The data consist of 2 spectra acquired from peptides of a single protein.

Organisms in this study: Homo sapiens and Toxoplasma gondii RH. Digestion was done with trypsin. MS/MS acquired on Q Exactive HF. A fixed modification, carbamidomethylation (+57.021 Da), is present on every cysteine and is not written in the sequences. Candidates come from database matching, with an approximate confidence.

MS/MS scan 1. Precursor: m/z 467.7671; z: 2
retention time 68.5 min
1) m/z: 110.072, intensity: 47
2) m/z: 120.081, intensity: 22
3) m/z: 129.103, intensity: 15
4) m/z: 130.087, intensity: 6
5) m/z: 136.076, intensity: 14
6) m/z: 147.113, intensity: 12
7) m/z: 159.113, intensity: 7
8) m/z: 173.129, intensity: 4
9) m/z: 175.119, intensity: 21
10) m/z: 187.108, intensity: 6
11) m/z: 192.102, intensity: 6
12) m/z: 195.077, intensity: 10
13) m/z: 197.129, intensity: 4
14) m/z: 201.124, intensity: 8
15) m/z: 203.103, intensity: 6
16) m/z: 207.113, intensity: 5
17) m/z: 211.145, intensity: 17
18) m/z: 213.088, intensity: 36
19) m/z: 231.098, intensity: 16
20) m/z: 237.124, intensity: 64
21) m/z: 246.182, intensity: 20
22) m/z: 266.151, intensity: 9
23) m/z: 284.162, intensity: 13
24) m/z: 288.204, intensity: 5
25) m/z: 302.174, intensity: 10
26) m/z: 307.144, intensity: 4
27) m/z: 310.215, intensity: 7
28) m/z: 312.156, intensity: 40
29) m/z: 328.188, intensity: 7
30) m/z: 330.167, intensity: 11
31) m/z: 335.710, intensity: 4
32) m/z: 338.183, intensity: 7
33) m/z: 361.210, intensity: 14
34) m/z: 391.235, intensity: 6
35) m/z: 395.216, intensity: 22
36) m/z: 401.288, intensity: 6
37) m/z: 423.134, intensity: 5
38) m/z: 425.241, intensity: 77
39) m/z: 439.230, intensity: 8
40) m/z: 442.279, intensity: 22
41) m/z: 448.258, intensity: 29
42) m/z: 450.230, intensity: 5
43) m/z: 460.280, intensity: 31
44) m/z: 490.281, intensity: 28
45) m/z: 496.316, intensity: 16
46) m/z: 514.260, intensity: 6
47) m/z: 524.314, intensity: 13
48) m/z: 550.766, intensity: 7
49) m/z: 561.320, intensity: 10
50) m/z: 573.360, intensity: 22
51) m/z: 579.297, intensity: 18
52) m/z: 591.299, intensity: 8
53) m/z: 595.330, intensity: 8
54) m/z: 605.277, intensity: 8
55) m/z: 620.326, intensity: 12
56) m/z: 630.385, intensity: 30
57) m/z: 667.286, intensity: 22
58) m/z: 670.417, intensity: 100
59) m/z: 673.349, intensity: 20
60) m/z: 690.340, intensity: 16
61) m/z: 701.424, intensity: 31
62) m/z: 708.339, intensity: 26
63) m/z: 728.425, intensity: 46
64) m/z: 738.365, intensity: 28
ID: TYPLVDVK
Posterior probability: 0.99
Marked peaks: 129.103 y1-H2O | 130.087 y1-NH3 | 136.076 Imm-Y | 147.113 y1 | 237.124 a2 | 246.182 y2 | 310.215 internal-PLV | 328.188 internal-LVD | 335.710 y6²⁺ | 361.210 y3 | 425.241 internal-PLVD | 460.280 y4 | 573.360 y5 | 670.417 y6

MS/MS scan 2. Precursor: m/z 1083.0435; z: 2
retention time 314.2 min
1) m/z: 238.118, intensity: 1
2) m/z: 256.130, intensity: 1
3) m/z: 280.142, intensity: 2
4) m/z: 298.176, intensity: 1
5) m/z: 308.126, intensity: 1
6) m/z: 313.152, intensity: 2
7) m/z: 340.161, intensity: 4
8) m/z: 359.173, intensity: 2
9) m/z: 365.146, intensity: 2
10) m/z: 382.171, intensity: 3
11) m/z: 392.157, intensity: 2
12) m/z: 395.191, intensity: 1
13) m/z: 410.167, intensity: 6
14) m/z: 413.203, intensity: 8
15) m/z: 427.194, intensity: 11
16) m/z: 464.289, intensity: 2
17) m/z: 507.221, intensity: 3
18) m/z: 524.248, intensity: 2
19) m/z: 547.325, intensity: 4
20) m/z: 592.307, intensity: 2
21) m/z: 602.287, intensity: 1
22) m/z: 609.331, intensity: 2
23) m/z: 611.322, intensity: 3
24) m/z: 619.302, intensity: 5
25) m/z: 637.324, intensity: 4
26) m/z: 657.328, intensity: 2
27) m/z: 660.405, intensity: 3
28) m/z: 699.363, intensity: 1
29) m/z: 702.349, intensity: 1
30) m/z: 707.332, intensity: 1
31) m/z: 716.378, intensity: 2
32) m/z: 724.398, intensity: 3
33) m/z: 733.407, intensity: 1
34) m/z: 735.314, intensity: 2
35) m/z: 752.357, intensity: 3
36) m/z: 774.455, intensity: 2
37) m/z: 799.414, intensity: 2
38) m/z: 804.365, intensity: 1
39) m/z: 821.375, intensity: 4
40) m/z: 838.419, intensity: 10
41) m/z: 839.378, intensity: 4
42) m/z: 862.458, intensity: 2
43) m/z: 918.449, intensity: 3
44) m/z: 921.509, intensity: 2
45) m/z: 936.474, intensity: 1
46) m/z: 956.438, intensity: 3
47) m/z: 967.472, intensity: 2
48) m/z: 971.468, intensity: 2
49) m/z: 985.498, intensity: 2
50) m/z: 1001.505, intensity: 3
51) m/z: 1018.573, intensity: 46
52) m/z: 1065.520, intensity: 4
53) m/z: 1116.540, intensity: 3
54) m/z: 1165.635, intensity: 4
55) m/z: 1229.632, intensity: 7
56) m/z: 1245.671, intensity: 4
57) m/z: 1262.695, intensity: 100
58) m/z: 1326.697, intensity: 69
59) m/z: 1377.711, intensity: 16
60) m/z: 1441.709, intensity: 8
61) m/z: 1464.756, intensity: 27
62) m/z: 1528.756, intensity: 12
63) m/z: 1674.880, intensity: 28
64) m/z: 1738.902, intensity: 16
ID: SPAGNPLSDPFPFNLM[Oxidation]FGLK
Posterior probability: 0.99
Marked peaks: 238.118 b3-H2O | 256.130 b3 | 298.176 internal-PLS | 313.152 b4 | 340.161 internal-PAGN | 359.173 internal-PFN | 410.167 b5-NH3 | 413.203 internal-PLSD | 427.194 b5 | 464.289 y4 | 507.221 b6-NH3 | 524.248 b6 | 547.325 y5-CH4SO | 611.322 y5 | 637.324 b7 | 657.328 internal-PLSDPF | 660.405 y6-CH4SO | 707.332 b8-NH3 | 716.378 internal-PFPFNL | 724.398 y6 | 774.455 y7-CH4SO | 821.375 b9-H2O | 1018.573 y9-CH4SO | 1165.635 y10-CH4SO | 1229.632 y10 | 1262.695 y11-CH4SO | 1326.697 y11 | 1441.709 y12 | 1464.756 y13-CH4SO | 1528.756 y13 | 1738.902 y15

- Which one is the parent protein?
  glycine--tRNA ligase (BN1205_077460, B9QBW5, Toxoplasma gondii).

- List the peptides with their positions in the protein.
  SPAGNPLSDPFPFNLMFGLK (281-300), TYPLVDVK (762-769).

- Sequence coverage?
  Residue count: 28 covered of 771 total (4%).